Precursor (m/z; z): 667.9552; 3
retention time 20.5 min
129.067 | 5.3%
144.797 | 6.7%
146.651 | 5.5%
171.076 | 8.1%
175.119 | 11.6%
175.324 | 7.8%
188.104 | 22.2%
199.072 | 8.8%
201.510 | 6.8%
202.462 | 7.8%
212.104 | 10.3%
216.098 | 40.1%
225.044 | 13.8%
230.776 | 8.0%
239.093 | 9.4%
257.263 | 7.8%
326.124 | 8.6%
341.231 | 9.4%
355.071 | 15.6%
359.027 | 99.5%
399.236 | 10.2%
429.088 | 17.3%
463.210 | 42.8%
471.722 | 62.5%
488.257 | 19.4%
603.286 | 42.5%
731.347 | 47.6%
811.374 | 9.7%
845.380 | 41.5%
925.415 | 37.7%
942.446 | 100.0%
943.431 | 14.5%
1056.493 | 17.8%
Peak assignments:
y1 +R	175.12
y4 +QNA	488.26
y5 +D	603.29
y6 +Q	731.35
y7 +N	845.38
y8 +P	942.45
y8^2	471.72
y9 +N	1056.49
b2 +NT	216.10
y8-NH3	925.42
y8-NH3^2	463.21
b2-NH3	199.07
a2	188.10
internal NP	212.10
Shortlist:
* NTAEEENSANPNQDQNAR, 90%
PTMs: none
Formula: C76H120N28O36
Calculated mass: 2000.8420 Da
Bond coverage: 8 of 17
Protein's organism: Homo sapiens
Measured neutral mass: 2000.844 Da

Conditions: Sampled organism(s): Homo sapiens. The sample was digested using trypsin. Dissociation method: HCD.